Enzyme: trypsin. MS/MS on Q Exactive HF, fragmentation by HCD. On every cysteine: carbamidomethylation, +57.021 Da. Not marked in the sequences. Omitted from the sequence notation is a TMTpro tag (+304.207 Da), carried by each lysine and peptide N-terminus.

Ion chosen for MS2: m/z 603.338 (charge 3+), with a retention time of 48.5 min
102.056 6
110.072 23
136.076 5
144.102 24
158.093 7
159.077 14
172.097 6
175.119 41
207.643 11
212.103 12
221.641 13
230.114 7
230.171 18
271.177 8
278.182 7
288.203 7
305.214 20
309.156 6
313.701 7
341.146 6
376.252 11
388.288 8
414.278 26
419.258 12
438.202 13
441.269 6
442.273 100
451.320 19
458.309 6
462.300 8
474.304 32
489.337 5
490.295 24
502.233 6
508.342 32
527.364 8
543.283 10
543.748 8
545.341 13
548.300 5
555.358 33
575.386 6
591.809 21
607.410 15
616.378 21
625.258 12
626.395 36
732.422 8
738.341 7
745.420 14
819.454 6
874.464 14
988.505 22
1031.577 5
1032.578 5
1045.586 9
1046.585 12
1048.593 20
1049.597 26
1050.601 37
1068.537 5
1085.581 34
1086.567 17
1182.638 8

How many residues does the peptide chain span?
Residues: 14.

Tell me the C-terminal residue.
Arginine, i.e. R.

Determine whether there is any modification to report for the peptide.
None to report.

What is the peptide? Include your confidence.
1. HIAPPNEEASGLLR, probability 0.99

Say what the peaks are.
E immonium at 102.056; H immonium at 110.072; y1-NH3 at 158.093; AS internal at 159.077; y1 at 175.119; PN internal at 212.103; b1++ at 221.641; y2-NH3 at 271.177; b2++ at 278.182; y2 at 288.203; whole tag at 305.214; PPN internal at 309.156; b3++ at 313.701; PNE internal at 341.146; a1 at 414.278; PPNE internal at 438.202; b1 at 442.273; y4 at 458.309; a2 at 527.364; y10++ at 543.283; y5 at 545.341; b2 at 555.358; y11++ at 591.809; y6 at 616.378; b3 at 626.395; y7 at 745.420; y8 at 874.464; y9 at 988.505; y10-NH3 at 1068.537

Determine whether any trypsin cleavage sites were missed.
There are none.

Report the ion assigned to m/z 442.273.
The annotation at m/z 442.273 is b1, which stands for the first residue (H), charge 1+.

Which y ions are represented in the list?
y1, y2, y4, y5, y6, y7, y8, y9, y10 and y11.

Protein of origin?
Heat shock 70 kDa protein 8 (HSP70-8, Q9SKY8), residues 274 to 287; number of other genes with the same peptide: 3.